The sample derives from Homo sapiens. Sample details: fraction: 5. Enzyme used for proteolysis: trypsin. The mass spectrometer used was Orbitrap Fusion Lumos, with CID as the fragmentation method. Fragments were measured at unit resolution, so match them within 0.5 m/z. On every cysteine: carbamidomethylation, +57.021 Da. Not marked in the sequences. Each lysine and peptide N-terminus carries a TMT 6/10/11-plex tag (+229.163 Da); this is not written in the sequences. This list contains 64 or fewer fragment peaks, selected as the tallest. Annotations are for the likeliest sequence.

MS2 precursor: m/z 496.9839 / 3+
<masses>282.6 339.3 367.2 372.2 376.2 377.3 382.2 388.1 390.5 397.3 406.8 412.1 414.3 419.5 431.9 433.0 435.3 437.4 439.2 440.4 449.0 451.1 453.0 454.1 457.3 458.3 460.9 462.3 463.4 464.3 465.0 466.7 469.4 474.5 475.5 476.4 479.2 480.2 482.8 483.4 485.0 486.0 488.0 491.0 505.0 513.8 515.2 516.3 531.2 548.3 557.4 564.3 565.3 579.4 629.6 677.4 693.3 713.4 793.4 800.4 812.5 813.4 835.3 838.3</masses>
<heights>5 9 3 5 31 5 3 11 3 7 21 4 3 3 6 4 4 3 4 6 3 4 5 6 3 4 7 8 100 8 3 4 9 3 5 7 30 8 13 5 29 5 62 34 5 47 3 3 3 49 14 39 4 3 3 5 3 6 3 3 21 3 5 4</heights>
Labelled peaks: {"y4++": 339.3, "y1+": 376.2, "y1+ iso1": 377.3, "b5++": 406.8, "y2+ or b6++": 463.4, "p-H2O+++": 491.0, "b7++": 513.8, "b8-H2O++": 548.3, "a3+ or b8++": 557.4, "y3+": 564.3, "y3+ iso1": 565.3, "y4+": 677.4, "b4+": 713.4, "b5+": 812.5, "b5+ iso1": 813.4}
Top candidate: EILQVITSK
Estimated probability: 99%
Modified residues: only the fixed ones
Monoisotopic mass: 1487.9329 Da
Explained intensity: 53%
Backbone bonds with an ion: 5 of 8
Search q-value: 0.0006
From protein: ATPase family gene 2 protein homolog B (AFG2B, Q9BVQ7)
Measured neutral mass: 1487.930 Da
Order taken from the database: E1-Q4